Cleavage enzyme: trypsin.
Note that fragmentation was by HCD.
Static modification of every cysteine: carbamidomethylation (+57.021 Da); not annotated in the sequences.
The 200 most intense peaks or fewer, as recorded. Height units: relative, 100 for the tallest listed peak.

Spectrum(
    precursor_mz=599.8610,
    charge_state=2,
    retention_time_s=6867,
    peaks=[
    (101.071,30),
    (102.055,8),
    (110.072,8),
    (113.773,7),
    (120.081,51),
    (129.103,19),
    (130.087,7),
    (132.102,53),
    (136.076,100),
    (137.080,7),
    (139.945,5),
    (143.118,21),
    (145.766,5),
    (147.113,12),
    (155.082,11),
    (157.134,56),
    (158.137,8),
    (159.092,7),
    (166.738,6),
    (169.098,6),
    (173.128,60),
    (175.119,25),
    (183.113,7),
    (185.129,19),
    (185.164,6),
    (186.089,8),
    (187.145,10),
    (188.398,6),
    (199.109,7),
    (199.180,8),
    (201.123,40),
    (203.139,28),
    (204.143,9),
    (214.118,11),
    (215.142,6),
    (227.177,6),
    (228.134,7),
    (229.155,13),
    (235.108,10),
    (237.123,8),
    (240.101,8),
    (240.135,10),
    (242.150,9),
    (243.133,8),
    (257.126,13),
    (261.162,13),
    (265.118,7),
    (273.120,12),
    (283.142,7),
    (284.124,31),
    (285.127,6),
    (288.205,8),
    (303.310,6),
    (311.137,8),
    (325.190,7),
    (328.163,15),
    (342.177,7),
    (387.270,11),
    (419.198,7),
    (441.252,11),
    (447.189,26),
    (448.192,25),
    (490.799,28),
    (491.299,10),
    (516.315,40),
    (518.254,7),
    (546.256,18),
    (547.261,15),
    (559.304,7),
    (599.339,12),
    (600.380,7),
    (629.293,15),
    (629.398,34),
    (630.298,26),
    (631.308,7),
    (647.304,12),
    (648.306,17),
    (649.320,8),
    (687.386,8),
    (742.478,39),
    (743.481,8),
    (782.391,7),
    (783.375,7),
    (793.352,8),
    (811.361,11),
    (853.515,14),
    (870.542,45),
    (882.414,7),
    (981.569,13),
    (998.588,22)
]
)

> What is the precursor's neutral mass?
With 1.00728 as the proton mass, (m/z − 1.00728) × 2 = 1197.707 Da.

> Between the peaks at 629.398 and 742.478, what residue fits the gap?
The peaks are 113.080 apart, matching leucine or isoleucine (L/I) with residue mass 113.084.

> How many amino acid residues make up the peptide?
The peptide is 10 residues long.

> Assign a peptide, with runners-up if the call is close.
SLQQLIEVLR
Confidence in the match: 99%

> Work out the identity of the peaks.
173.13 -> a2, 870.54 -> y7, 201.12 -> b2, 516.32 -> y4, 742.48 -> y6, 629.40 -> y5, 101.07 -> Imm-Q, 490.80 -> y8-H2O^2+, 175.12 -> y1, 998.59 -> y8, 853.52 -> y7-NH3, 981.57 -> y8-NH3, 387.27 -> y3, 491.30 -> y8-H2O^2+ iso1, 743.48 -> y6 iso1, 288.21 -> y2, 102.06 -> Imm-E, 183.11 -> b2-H2O

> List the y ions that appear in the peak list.
y1, y2, y3, y4, y5, y6, y7 and y8.

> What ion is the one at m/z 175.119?
At m/z 175.119: y1, corresponding to the last residue (R), charge 1+.

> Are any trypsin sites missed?
Missed sites: 0.